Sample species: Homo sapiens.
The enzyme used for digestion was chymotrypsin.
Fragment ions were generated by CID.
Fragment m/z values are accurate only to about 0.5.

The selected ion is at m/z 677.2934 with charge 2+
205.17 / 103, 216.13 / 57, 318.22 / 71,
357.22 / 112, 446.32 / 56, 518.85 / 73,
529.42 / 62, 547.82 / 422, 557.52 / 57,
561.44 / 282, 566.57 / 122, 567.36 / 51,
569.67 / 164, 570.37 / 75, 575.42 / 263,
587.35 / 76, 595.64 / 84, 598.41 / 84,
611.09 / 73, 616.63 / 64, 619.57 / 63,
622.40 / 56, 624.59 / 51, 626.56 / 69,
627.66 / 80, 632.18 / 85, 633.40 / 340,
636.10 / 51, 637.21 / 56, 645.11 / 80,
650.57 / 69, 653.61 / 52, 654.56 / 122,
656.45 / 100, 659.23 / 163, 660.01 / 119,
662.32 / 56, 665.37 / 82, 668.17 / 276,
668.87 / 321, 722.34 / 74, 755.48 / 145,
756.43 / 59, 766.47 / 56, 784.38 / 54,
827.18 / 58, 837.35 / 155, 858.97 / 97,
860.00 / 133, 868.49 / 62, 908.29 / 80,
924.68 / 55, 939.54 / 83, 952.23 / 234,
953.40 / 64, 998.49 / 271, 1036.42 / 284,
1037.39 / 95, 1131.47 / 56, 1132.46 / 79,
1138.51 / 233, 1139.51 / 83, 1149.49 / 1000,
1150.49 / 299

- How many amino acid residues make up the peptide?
  Residues: 10.

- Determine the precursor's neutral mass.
  In daltons, 1352.572, from (m/z − 1.00728) × 2.

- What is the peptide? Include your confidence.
  TNWDDM[Oxidation]EKIW 0.99

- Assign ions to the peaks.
  205.17 → y1
216.13 → b2
318.22 → y2
446.32 → y3
569.67 → y8^2+
575.42 → y4
632.18 → b5
668.17 → parent-H2O^2+
722.34 → y5
837.35 → y6
908.29 → b7
1036.42 → b8
1037.39 → b8 iso1
1131.47 → b9-H2O
1132.46 → b9-NH3
1138.51 → y8
1139.51 → y8 iso1
1149.49 → b9
1150.49 → b9 iso1